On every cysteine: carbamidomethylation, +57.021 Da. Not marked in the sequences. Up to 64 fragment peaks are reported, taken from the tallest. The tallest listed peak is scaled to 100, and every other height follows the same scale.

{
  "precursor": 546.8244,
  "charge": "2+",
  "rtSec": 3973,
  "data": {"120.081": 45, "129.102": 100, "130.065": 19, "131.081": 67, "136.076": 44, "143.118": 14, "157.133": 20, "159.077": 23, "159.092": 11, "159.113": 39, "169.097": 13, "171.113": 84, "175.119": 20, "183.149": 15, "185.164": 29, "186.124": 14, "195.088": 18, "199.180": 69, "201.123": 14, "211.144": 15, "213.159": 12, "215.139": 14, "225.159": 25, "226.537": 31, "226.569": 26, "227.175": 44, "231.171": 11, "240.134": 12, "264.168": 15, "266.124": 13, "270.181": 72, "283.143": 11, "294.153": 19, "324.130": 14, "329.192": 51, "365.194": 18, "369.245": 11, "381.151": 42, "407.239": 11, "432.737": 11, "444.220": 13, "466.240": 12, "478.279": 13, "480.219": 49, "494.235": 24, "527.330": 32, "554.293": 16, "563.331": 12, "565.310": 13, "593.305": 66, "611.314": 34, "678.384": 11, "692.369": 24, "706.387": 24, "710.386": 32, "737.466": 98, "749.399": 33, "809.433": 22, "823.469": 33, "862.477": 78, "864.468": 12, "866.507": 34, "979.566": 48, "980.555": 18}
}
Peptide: IGVIVGHADIV
Confidence: 99%
Calculated monoisotopic mass: 1091.6339 Da
Error: +0.3 ppm
Intensity explained: 33%
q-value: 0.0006
Cleavage: one end was not made by the enzyme
Residues the ladder does not order: H7-D9, I10-V11
Peaks accounted for: 231.171 = y2, 554.293 = y5, 611.314 = y6, 710.386 = y7, 823.469 = y8, 979.566 = y10, 171.113 = b2, 270.181 = b3, 862.477 = b9, 213.159 = y2-H2O, 593.305 = y6-H2O, 692.369 = y7-H2O, 143.118 = a2, 266.124 = int(GHA), 324.130 = int(HAD), 365.194 = int(VGHA), 381.151 = int(GHAD), 407.239 = int(IVGH)

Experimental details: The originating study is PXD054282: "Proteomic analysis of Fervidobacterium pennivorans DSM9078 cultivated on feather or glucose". Species: Fervidobacterium pennivorans DSM 9078. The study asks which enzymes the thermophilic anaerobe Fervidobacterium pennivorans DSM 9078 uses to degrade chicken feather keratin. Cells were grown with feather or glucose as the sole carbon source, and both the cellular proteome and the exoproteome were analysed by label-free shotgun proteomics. Conditions of this sample: strain: DSM 9078; genome: CP003260. Cleavage enzyme: trypsin. Spectra were acquired on Orbitrap Exploris 480.